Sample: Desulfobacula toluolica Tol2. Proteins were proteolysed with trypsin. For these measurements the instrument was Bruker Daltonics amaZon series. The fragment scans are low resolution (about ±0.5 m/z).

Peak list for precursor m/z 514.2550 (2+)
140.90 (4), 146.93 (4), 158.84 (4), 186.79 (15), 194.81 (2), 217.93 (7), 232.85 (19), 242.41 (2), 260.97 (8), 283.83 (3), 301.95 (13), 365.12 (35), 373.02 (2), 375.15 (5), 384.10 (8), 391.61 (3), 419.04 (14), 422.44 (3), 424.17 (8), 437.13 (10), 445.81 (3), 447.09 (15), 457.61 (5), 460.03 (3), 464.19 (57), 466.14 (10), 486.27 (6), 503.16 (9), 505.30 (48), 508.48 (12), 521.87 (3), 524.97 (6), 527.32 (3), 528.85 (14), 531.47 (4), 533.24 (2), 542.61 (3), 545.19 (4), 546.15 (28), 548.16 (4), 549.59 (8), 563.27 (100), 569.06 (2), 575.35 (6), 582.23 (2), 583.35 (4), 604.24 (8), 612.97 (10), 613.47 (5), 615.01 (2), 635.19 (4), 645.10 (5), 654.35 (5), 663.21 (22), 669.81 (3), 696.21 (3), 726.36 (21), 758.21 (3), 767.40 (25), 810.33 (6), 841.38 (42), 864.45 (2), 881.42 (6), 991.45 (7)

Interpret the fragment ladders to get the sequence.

With a charge of 2+, the precursor at m/z 514.2550 amounts to 1026.495 Da as a neutral molecule.

In the y series, reading runs from the C-terminus and begins at water plus a proton (19.018):
y1 146.93: +127.91 = K/Q
y2 217.93: +71.00 = A
y3 365.12: +147.19 = F
y4 464.19: +99.07 = V
y5 563.27: +99.08 = V
y6 726.36: +163.09 = Y
y7 841.38: +115.02 = D
Between the last y ion and the whole peptide (MH+): 186.12 = a gap consistent with W, or A + D, or E + G, or S + V

For the b series, read from the N-terminus and start from a proton (1.007):
b 301.95: +300.94 = a gap consistent with D + W
b 663.21: +361.26 = an unassigned stretch
b 810.33: +147.12 = F
b 881.42: +71.09 = A
From the last b ion to the whole peptide (MH+, less water): 128.07 = K/Q

These steps get as far as [186.12 Da]DYVVFA(K/Q), leaving the gaps open.

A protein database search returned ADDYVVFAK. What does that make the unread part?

The gap of 186.12 is AD, calculated 186.064.
Whole peptide: calculated 1026.502 Da, measured 1026.495.

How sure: 99%
What each peak is: 146.93 [y1+], 217.93 [y2+], 232.85 [y4++], 301.95 [b3+], 365.12 [y3+], 437.13 [a4+], 447.09 [b4-H2O+], 464.19 [y4+], 505.30 [prec-H2O++], 546.15 [b5-H2O+], 563.27 [y5+], 635.19 [a6+], 663.21 [b6+], 726.36 [y6+], 810.33 [b7+], 841.38 [y7+], 881.42 [b8+]